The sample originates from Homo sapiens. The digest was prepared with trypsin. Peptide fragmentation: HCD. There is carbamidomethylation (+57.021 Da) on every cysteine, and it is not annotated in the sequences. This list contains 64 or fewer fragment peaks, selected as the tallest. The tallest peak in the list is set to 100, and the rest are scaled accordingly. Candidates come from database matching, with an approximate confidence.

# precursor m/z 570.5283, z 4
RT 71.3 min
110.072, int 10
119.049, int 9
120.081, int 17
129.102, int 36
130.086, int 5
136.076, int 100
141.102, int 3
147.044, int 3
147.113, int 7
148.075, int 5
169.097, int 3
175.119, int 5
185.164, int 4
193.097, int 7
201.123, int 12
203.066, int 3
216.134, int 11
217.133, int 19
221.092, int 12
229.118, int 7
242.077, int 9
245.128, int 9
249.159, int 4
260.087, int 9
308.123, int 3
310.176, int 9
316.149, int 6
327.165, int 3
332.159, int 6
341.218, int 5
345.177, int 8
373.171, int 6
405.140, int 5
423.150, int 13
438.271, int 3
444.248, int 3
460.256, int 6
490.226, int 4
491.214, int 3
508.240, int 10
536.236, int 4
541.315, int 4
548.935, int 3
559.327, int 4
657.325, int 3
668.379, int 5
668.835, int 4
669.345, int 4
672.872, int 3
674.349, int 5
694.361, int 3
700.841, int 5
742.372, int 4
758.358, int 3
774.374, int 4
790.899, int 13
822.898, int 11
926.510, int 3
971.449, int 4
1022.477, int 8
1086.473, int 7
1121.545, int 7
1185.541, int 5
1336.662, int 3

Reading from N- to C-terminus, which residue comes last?
K, that is, lysine.

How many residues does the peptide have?
19 residues long.

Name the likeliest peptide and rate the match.
#1 YGSDIVPFSKVDEEQM[Oxidation]KYK | very high, 99%

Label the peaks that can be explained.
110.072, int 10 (n/a)
119.049, int 9 (n/a)
120.081, int 17 (F immonium)
129.102, int 36 (y(1)-H2O)
130.086, int 5 (y(1)-NH3)
136.076, int 100 (Y immonium)
141.102, int 3 (n/a)
147.044, int 3 (n/a)
147.113, int 7 (y(1))
148.075, int 5 (n/a)
169.097, int 3 (n/a)
175.119, int 5 (n/a)
185.164, int 4 (n/a)
193.097, int 7 (a(2))
201.123, int 12 (int DI-CO)
203.066, int 3 (int SD)
216.134, int 11 (int SK)
217.133, int 19 (int PF-CO)
221.092, int 12 (b(2))
229.118, int 7 (int DI)
242.077, int 9 (int GSD-H2O)
245.128, int 9 (int PF)
249.159, int 4 (n/a)
260.087, int 9 (int GSD)
308.123, int 3 (b(3))
310.176, int 9 (y(2))
316.149, int 6 (int SDI)
327.165, int 3 (n/a)
332.159, int 6 (int PFS)
341.218, int 5 (n/a)
345.177, int 8 (n/a)
373.171, int 6 (int GSDI)
405.140, int 5 (b(4)-H2O)
423.150, int 13 (b(4))
438.271, int 3 (y(3))
444.248, int 3 (n/a)
460.256, int 6 (int PFSK)
490.226, int 4 (n/a)
491.214, int 3 (n/a)
508.240, int 10 (a(5))
536.236, int 4 (b(5))
541.315, int 4 (n/a)
548.935, int 3 (y(13)(3+))
559.327, int 4 (int PFSKV)
657.325, int 3 (y(10)(2+))
668.379, int 5 (n/a)
668.835, int 4 (n/a)
669.345, int 4 (n/a)
672.872, int 3 (n/a)
674.349, int 5 (int PFSKVD)
694.361, int 3 (n/a)
700.841, int 5 (y(11)(2+))
742.372, int 4 (y(12)-CH4SO(2+))
758.358, int 3 (n/a)
774.374, int 4 (y(12)(2+))
790.899, int 13 (y(13)-CH4SO(2+))
822.898, int 11 (y(13)(2+))
926.510, int 3 (n/a)
971.449, int 4 (y(7))
1022.477, int 8 (y(8)-CH4SO)
1086.473, int 7 (y(8))
1121.545, int 7 (y(9)-CH4SO)
1185.541, int 5 (y(9))
1336.662, int 3 (n/a)

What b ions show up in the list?
b2, b3, b4 and b5.

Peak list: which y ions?
y1, y2, y3, y7, y8, y9, y10, y11, y12 and y13.

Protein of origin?
X-ray repair cross-complementing protein 5 (XRCC5, P13010), residues 316 to 334.